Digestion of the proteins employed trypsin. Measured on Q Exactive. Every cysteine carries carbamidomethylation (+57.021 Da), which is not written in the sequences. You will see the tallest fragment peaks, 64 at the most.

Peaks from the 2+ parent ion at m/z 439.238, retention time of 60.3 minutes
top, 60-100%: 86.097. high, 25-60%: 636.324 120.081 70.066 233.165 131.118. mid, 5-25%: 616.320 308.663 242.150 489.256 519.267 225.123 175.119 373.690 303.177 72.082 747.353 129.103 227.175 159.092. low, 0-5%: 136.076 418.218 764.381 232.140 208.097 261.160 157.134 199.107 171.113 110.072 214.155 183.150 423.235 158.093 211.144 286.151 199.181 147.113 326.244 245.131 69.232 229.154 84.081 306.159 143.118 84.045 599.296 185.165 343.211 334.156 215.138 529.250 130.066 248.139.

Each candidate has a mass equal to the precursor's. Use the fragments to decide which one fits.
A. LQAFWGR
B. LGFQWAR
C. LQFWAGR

C, that is, LQFWAGR. b and y ions with a match: 6 for A, 3 for B and 8 for C.

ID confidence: near certain, 99%
Interpreted peaks: 86.097 imm. L/I, 636.324 y5+, 120.081 imm. F, 242.150 b2+, 489.256 y4+, 225.123 b2-NH3+, 175.119 y1+, 303.177 y3+, 747.353 y6-NH3+, 159.092 imm. W, 764.381 y6+, 232.140 y2+, 214.155 a2+, 158.093 y1-NH3+, 286.151 y3-NH3+, 245.131 y4++, 306.159 int FW-CO, 84.045 imm. Q-NH3, 334.156 int FW